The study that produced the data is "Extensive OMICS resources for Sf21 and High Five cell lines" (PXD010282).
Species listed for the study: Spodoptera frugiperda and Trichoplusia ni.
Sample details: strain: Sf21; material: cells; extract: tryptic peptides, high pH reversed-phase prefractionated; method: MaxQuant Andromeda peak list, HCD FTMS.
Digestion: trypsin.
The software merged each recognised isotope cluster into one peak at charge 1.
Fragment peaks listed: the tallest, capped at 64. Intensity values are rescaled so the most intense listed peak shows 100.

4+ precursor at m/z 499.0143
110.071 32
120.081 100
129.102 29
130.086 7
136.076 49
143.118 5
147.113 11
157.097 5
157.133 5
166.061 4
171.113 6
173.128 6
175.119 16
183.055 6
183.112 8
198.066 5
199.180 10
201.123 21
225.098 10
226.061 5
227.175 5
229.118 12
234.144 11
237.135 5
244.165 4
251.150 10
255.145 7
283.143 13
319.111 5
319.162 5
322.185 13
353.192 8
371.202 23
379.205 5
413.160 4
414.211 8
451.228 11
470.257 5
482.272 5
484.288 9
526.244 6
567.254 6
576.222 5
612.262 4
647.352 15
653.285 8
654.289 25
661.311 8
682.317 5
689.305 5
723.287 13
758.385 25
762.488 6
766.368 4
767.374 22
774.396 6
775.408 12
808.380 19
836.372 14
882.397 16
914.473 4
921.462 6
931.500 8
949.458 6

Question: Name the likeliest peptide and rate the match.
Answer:
- FYM[Oxidation]HQILLGVQYLHSK, 99%

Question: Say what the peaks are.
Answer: 110.07 = imm. H, 120.08 = imm. F, 129.10 = y1-H2O, 130.09 = y1-NH3, 136.08 = imm. Y, 143.12 = int LG-CO, 147.11 = y1, 157.10 = int GV, 171.11 = int LG, 199.18 = int IL-CO, 225.10 = int HS, 227.18 = int IL, 234.14 = y2, 251.15 = int LH, 283.14 = a2, 353.19 = y3-H2O, 371.20 = y3, 379.21 = y6-H2O²⁺, 413.16 = int M[Oxidation]HQ, 414.21 = int YLH, 484.29 = y4, 526.24 = int M[Oxidation]HQI, 576.22 = int YM[Oxidation]HQ, 647.35 = y5, 723.29 = b5, 758.39 = y6-NH3, 775.41 = y6, 808.38 = a6, 836.37 = b6, 914.47 = y8-NH3, 921.46 = a7, 931.50 = y8, 949.46 = b7

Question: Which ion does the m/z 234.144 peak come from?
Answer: m/z 234.144 is y2: the last 2 residues (SK), charge 1+.